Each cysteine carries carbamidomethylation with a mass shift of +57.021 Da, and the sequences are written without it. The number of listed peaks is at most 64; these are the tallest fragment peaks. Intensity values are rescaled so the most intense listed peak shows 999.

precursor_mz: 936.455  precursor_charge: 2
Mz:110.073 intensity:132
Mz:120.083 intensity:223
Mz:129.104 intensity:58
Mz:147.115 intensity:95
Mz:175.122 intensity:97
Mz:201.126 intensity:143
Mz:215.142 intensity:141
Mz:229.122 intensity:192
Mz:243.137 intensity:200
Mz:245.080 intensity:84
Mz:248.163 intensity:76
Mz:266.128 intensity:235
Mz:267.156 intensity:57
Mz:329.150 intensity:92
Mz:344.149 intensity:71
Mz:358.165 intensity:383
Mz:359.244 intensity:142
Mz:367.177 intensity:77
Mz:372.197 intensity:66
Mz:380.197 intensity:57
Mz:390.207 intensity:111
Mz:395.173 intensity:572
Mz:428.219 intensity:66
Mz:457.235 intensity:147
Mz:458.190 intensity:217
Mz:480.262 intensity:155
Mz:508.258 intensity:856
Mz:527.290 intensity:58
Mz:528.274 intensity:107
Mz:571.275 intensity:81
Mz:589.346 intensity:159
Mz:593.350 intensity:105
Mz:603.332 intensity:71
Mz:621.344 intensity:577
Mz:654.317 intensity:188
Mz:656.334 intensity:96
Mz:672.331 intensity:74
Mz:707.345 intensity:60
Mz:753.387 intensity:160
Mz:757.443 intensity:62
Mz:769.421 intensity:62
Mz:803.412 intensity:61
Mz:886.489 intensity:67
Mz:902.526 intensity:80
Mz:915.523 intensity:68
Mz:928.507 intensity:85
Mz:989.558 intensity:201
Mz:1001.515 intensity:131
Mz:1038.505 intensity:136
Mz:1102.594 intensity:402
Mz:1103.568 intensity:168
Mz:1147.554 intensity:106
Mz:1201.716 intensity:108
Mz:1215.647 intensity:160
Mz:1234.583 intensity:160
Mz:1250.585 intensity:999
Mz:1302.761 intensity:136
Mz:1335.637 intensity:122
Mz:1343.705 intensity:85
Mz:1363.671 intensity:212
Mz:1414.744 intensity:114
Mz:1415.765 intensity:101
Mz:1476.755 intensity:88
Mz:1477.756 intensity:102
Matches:
#1 EIFFTSGGTEGDNWAIK | 0.90
Elemental formula: C85H122N20O28 | Intensity explained: 13% | Measured neutral mass: 1870.895 Da | Residues whose order the peaks leave open: E1-I2, G7-E10, G11-I16
Labelled peaks: 120.083: imm(F), 129.104: y1-H2O, 147.115: y1, 215.142: a2, 243.137: b2, 372.197: b3-H2O, 390.207: b3, 707.345: b6-H2O, 803.412: y7, 1147.554: y11, 1234.583: y12, 1335.637: y13

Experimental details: The sample: material: bacterial cells; medium: meat simulation medium; time: exponential growth phase. For digestion, trypsin was used. Run on Q Exactive HF-X, fragmented with HCD.